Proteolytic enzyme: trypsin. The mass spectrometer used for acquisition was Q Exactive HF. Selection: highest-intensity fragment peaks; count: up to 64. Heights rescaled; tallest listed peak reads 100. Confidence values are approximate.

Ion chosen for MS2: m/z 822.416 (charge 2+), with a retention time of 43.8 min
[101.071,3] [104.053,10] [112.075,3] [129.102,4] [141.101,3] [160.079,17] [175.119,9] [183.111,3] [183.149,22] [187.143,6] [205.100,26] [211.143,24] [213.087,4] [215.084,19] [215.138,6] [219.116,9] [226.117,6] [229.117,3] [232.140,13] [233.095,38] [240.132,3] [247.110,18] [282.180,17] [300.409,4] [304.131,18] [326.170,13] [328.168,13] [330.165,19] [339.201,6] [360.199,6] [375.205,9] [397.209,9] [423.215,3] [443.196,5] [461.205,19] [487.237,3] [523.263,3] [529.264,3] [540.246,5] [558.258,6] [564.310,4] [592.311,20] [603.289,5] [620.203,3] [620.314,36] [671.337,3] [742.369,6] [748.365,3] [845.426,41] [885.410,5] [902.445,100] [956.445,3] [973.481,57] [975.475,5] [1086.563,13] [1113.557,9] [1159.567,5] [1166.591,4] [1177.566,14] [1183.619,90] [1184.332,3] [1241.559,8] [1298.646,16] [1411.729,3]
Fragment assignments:
ion	m/z
y8	902.445
y11	1183.619
y9	973.481
y7	845.426
b2	233.095
y5	620.314
a2	205.100
internal-PL	211.143
internal-PL-CO	183.149
y11^2+	592.311
b2-H2O	215.084
internal-TID	330.165
b4	461.205
internal-PLA	282.180
y12	1298.646
internal-IDP	326.170
b3-H2O	328.168
y10	1086.563
y2	232.140
imm(M)	104.053
internal-DPLA	397.209
y1	175.119
internal-TI	215.138
internal-PQ	226.117
internal-PLAG	339.201
b7	742.369
y3	360.199
internal-TI-CO	187.143
b5	558.258
y5-NH3	603.289
b4-H2O	443.196
b5-H2O	540.246
y8-NH3	885.410
internal-PLAGPQ	564.310
internal-DP	213.087
y11-NH3	1166.591
internal-ID	229.117
y7^2+	423.215
imm(Q)	101.071
b6	671.337
y9-NH3	956.445
y6	748.365
y4	523.263
y13	1411.729
Proposed sequence: MTIDPLAGPQPYQGR - confident
PTMs: none
Monoisotopic mass: 1642.8137 Da
Share of listed intensity explained: 83%
Backbone bonds with an ion: 13 of 14
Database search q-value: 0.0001
Order not fixed by the main ion series: M1-T2